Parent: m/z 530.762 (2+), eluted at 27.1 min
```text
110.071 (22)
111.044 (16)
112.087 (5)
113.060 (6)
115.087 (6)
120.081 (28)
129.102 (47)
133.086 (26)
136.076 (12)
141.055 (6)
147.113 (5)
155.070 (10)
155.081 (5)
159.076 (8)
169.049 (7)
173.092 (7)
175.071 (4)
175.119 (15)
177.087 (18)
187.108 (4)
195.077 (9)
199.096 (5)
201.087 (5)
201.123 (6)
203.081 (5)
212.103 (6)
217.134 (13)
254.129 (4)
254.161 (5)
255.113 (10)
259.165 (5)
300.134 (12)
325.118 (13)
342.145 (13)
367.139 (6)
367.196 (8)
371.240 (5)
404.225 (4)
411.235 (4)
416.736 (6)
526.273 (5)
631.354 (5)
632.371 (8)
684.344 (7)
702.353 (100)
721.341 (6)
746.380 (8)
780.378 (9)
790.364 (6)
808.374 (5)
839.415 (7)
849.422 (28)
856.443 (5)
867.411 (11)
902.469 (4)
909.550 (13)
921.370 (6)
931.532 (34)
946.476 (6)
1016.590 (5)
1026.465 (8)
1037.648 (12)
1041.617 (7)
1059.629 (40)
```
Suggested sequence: NPFPRGAGSSA (strong, 90%)
Formula: C45H69N15O15; Intensity explained: 34%; From protein: Decreased expression in renal and prostate cancer protein (DERPC, P0CG12); Measured neutral mass: 1059.509 Da; Stretches of unproven order: P4-S9, S10-A11
Peak identities: y8+ (702.35) | imm. F (120.08) | y9+ (849.42) | y2+ (177.09) | b3-NH3+ (342.15) | b9-NH3+ (867.41) | b2-NH3+ (195.08) | b8-NH3+ (780.38) | y2-H2O+ (159.08) | y8-H2O+ (684.34) | y10+ (946.48) | b2+ (212.10) | internal-PRGAGS (526.27) | imm. R-NH3 (112.09)

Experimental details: The specimen is from Homo sapiens. Experimental condition: material: lung tumor tissue; clinical group: non-small cell lung carcinoma; extract: MHC class I immunoprecipitation (W6/32), eluted peptides. No protease was used to prepare these peptides. Spectra were acquired on orbitrap.